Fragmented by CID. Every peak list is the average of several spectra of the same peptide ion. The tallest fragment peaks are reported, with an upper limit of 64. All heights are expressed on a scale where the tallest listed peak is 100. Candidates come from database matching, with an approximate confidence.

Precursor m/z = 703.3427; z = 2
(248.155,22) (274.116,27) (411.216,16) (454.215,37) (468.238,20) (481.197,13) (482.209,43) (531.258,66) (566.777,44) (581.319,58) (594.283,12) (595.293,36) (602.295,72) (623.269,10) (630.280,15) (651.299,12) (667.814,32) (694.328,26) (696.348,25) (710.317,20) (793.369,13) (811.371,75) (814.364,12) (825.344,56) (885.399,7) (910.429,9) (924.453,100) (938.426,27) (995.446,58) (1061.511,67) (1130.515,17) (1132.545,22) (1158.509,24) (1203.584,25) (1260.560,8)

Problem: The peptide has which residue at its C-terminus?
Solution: Lysine (K).

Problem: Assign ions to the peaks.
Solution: 248.155 -> y2 +TK, 411.216 -> y3 +Y, 468.238 -> y4 +G, 581.319 -> y5 +L, 696.348 -> y6 +D, 811.371 -> y7 +D, 924.453 -> y8 +L, 1061.511 -> y9 +H, 531.258 -> y9++, 1132.545 -> y10 +A, 566.777 -> y10++, 1203.584 -> y11 +A, 602.295 -> y11++, 667.814 -> y12++ +M, 274.116 -> b3 +AMA, 482.209 -> b5 +AH, 595.293 -> b6 +L, 710.317 -> b7 +D, 825.344 -> b8 +D, 938.426 -> b9 +L, 995.446 -> b10 +G, 1158.509 -> b11 +Y, 630.280 -> b12++ +T, 454.215 -> y8-NH3++, 910.429 -> a9, 1130.515 -> a11, 694.328 -> p-H2O++, 481.197 -> internal HLDD

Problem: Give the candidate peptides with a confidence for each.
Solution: AMAAHLDDLGYTK
Assignment confidence: 99%

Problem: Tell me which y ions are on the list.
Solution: y2, y3, y4, y5, y6, y7, y8, y9, y10, y11 and y12.

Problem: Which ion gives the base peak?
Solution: What appears at m/z 924.453 is y8, namely the last 8 residues (LDDLGYTK), charge 1+.